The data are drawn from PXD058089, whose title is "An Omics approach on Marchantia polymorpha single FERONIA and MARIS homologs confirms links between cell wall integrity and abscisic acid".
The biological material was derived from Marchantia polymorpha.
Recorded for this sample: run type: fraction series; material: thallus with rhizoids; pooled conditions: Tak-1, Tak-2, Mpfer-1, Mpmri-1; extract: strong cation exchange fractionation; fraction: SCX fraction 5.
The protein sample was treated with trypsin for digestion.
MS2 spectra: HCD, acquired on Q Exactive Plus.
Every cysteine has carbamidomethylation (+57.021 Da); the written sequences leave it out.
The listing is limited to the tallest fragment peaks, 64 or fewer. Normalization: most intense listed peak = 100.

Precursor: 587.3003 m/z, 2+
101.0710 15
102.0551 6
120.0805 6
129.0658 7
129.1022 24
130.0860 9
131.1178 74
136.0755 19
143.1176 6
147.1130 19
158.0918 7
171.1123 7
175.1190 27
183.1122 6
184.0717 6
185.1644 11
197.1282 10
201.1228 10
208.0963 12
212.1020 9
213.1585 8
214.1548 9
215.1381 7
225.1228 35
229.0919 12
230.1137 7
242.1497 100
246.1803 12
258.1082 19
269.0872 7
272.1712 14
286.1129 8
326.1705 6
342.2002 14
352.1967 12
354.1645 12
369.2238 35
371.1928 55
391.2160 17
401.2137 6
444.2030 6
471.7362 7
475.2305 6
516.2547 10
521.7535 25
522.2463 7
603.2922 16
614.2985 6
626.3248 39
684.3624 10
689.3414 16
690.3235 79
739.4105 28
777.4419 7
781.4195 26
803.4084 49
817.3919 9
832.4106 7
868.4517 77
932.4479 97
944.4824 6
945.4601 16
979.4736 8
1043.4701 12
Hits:
1. LQEISSM[Oxidation]PPR	0.99
Theoretical neutral mass: 1172.5860 Da
Precursor mass error: +0.1 ppm
Species: Marchantia polymorpha
Neutral mass: 1172.586 Da
Order not shown by the fragments: L1-Q2
Fragment matches:
101.0710 15 immonium Q
102.0551 6 immonium E
120.0805 6 ?
129.0658 7 ?
129.1022 24 ?
130.0860 9 ?
131.1178 74 ?
136.0755 19 ?
143.1176 6 ?
147.1130 19 ?
158.0918 7 y1-17
171.1123 7 ?
175.1190 27 y1
183.1122 6 internal-IS-18
184.0717 6 ?
185.1644 11 ?
197.1282 10 ?
201.1228 10 internal-IS
208.0963 12 ?
212.1020 9 ?
213.1585 8 ?
214.1548 9 a2
215.1381 7 ?
225.1228 35 b2-17
229.0919 12 ?
230.1137 7 internal-QE-28
242.1497 100 b2
246.1803 12 ?
258.1082 19 internal-QE
269.0872 7 ?
272.1712 14 y2
286.1129 8 ?
326.1705 6 ?
342.2002 14 ?
352.1967 12 y3-17
354.1645 12 b3-17
369.2238 35 y3
371.1928 55 b3
391.2160 17 ?
401.2137 6 ?
444.2030 6 ?
471.7362 7 ?
475.2305 6 ?
516.2547 10 y4
521.7535 25 y9-18^2
522.2463 7 y9-17^2
603.2922 16 y5
614.2985 6 ?
626.3248 39 y6-64
684.3624 10 ?
689.3414 16 ?
690.3235 79 y6
739.4105 28 y7-64
777.4419 7 ?
781.4195 26 ?
803.4084 49 y7
817.3919 9 ?
832.4106 7 ?
868.4517 77 y8-64
932.4479 97 y8
944.4824 6 ?
945.4601 16 ?
979.4736 8 ?
1043.4701 12 ?